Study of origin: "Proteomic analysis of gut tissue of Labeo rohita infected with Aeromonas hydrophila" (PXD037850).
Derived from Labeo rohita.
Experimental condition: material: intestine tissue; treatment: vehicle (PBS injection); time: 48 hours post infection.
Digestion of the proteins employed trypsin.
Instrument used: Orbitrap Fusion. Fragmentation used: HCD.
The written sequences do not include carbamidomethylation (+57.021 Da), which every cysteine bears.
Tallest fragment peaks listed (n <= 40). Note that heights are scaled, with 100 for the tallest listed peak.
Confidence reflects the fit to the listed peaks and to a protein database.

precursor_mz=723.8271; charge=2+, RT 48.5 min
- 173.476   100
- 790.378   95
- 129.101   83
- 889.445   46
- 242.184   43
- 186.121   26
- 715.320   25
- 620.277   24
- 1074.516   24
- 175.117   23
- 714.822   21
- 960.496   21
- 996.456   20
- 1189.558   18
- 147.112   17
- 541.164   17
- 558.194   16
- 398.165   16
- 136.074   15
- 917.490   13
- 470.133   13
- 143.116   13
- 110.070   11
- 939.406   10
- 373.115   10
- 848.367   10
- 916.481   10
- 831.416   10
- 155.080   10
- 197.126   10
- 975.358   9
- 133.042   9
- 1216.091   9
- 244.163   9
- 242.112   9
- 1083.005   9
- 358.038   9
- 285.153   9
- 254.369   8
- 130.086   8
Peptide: CPDNAVGLGCVER (prob. 99%)
Modifications: only the fixed ones; Chemical formula: C57H95N19O21S2; Monoisotopic mass: 1445.6391 Da; Mass error: +0.4 ppm; Source protein: Nidogen-1 (H4Q32_009617, A0ABQ8M5G1); Protein positions: 1099-1111; Protein's organism: Labeo rohita; Order not fixed by the main ion series: C1-P2, G7-L8, G9-E12
Peak assignments: 133.04 -> a1, 175.12 -> y1, 285.15 -> NAV internal, 373.12 -> b3, 398.17 -> PDNA internal, 470.13 -> b4-NH3, 541.16 -> b5-NH3, 558.19 -> b5, 620.28 -> y5, 714.82 -> precursor-H2O^2+, 715.32 -> precursor-NH3^2+, 790.38 -> y7, 889.45 -> y8, 960.50 -> y9, 1074.52 -> y10, 1189.56 -> y11